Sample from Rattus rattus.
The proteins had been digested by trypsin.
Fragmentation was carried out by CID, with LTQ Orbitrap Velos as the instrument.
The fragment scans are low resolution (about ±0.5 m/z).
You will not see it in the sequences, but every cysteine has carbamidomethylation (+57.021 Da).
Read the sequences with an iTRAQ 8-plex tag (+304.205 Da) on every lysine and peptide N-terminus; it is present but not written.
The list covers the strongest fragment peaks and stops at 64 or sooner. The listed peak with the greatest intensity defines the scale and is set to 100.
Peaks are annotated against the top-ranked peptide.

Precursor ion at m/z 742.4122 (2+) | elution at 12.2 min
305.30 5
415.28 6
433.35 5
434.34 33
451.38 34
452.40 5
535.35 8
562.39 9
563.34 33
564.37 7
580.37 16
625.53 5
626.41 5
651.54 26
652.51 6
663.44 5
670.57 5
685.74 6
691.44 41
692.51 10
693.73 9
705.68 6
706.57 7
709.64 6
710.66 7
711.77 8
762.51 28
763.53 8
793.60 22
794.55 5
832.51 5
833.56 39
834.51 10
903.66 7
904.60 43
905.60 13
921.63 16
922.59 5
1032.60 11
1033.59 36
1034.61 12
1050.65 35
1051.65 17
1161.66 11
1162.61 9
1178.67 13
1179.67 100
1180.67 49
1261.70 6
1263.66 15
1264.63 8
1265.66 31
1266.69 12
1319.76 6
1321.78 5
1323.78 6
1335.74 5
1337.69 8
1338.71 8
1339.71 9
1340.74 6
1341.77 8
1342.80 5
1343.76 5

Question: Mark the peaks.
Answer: y1 at 451.38 | y2 at 580.37 | y3 at 651.54 | y5 at 793.60 | y6 at 921.63 | y7 at 1050.65 | b1 at 434.34 | b2 at 563.34 | b3 at 691.44 | b4 at 762.51 | b5 at 833.56 | b6 at 904.60 | b7 at 1033.59 | y1-H2O at 433.35 | y2-H2O at 562.39 | y6-H2O at 903.66 | y7-H2O at 1032.60 | a2 at 535.35 | a3 at 663.44 | y1 13C at 452.40 | b2 13C at 564.37 | y3 13C at 652.51 | b3 13C at 692.51 | b4 13C at 763.53 | y5 13C at 794.55 | b5 13C at 834.51 | b6 13C at 905.60 | y6 13C at 922.59 | b7 13C at 1034.61 | y7 13C at 1051.65

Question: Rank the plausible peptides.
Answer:
1) EEQAAAEK [high, 99%]

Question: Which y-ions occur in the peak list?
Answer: y1, y2, y3, y5, y6 and y7.

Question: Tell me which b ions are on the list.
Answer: b1, b2, b3, b4, b5, b6 and b7.

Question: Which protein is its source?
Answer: Small ribosomal subunit protein uS2 (Rpsa, P38983, Rattus norvegicus), residues 213 to 220 (shared; other genes: 3).

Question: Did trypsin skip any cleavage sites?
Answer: The peptide contains none.